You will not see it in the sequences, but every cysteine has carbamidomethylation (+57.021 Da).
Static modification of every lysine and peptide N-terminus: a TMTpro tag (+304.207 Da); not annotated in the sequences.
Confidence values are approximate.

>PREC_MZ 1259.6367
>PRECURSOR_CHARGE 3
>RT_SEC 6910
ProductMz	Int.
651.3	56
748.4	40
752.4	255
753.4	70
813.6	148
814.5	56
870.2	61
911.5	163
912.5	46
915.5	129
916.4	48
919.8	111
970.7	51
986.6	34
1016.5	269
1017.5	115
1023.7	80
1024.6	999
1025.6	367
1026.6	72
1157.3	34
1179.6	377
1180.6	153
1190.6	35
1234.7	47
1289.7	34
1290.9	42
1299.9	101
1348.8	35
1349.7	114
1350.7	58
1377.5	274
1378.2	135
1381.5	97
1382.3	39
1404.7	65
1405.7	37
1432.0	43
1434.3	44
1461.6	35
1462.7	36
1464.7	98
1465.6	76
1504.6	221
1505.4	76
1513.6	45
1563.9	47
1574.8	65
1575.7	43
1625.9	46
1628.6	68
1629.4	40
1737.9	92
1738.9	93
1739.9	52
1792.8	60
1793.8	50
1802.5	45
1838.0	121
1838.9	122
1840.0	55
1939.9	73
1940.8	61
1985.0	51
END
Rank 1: IATSAYIPLNNYLVFNDVDGLYTYTFEAER
Confidence: 0.99
Mods: only the fixed ones; Formula: C169[13C]7H259N37[15N]2O53; Calculated mass: 3775.8946 Da; Backbone bonds with an ion: 16 of 29; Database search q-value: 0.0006; Protein: NEDD8-activating enzyme E1 catalytic subunit (UBA3, Q8TBC4); Position in protein: 331-360; Taxon: Homo sapiens; Neutral mass: 3775.888 Da; Stretches of unproven order: I1-A5, P8-L9, L13-V14, N16-V18, G20-L21, F26-R30
Matched peaks:
ion	m/z
y5+	651.3
y6+	752.4
y7+	915.5
y8+	1016.5
y9+	1179.6
y11+	1349.7
y12+	1464.7
y15+	1792.8
y16+	1939.9
y16++	970.7
y23++	1377.5
b5+	748.4
b6+	911.5
b7+	1024.6
b9+	1234.7
b10+	1348.8
b11+	1462.7
b12+	1625.9
b12++	813.6
b14+	1838.0
b14++	919.8
b15+	1985.0
b18++	1157.3
b21++	1299.9
b22++	1381.5
b23++	1432.0
b21-H2O++	1290.9
b24-H2O++	1504.6
y6+ 13C	753.4
b6+ 13C	912.5
y7+ 13C	916.4
y8+ 13C	1017.5
b7+ 13C	1025.6
y9+ 13C	1180.6
y11+ 13C	1350.7
y12+ 13C	1465.6
y15+ 13C	1793.8
b14+ 13C	1838.9
y16+ 13C	1940.8

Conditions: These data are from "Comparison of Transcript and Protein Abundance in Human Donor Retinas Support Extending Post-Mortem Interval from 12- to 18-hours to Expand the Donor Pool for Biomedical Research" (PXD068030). The sample material stems from Homo sapiens. Experimental condition: material: retina (macular punch inferior to fovea); mixed in multiplex: post-mortem interval 12 h and 18 h, 7 donors; fraction: high pH fraction 31% acetonitrile. Digested with trypsin. Mass spectrometer Orbitrap Eclipse, fragmentation CID. Fragment masses are of low resolution, good to about 0.5 m/z.